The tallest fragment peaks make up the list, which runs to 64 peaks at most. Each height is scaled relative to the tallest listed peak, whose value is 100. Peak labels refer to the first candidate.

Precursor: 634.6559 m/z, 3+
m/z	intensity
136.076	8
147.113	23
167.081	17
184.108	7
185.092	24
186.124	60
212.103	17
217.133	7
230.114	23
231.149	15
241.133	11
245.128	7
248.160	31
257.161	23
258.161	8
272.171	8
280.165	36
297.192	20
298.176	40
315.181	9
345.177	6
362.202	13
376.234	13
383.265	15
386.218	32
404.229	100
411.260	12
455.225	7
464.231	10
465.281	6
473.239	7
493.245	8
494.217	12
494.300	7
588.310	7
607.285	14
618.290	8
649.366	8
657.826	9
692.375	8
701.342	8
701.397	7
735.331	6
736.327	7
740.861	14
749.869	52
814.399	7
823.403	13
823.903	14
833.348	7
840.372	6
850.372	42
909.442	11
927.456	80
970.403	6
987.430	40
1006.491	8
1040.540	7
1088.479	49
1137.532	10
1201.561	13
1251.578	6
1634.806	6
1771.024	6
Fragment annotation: 147.113 = y1+ +K | 248.160 = y2+ +T | 362.202 = y3+ +N | 493.245 = y4+ +M | 607.285 = y5+ +N | 736.327 = y6+ +E | 850.372 = y7+ +N | 987.430 = y8+ +H | 494.217 = y8++ | 1088.479 = y9+ +T | 1201.561 = y10+ +L | 657.826 = y11++ +L | 701.342 = y12++ +S | 749.869 = y13++ +P | 823.403 = y14++ +F | 257.161 = b3+ +AGK | 404.229 = b4+ +F | 588.310 = b6+ +PS | 701.397 = b7+ +L | 345.177 = y3-NH3+ | 833.348 = y7-NH3+ | 970.403 = y8-NH3+ | 740.861 = y13-H2O++ | 814.399 = y14-H2O++ | 386.218 = b4-H2O+ | 376.234 = a4+ | 167.081 = internal-PS-H2O | 185.092 = internal-PS | 186.124 = internal-GK | 217.133 = internal-FP-CO | 245.128 = internal-FP | 280.165 = internal-PSL-H2O | 298.176 = internal-PSL | 411.260 = internal-PSLL | 465.281 = internal-LLTH | 649.366 = internal-PSLLTH | 823.903 = y14++ iso1
Interpretation: AGKFPSLLTHNENMNTK (99%)
Modified residues: none; Theoretical neutral mass: 1900.9465 Da; Precursor mass error: -0.3 ppm; Intensity explained: 70%; Bond coverage: 14 of 16; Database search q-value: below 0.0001; Protein match: Ribosomal protein (rpl10a, A0A8C4GSZ2); Protein positions: 130-146; Organism: Dicentrarchus labrax; Measured neutral mass: 1900.946 Da; Order taken from the database: A1-K3

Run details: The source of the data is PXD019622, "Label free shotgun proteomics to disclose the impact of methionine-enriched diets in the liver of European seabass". The sample was prepared from Dicentrarchus labrax. Sample conditions: material: liver; time: 85 days of feeding. The digestion used trypsin. Instrument | Q Exactive.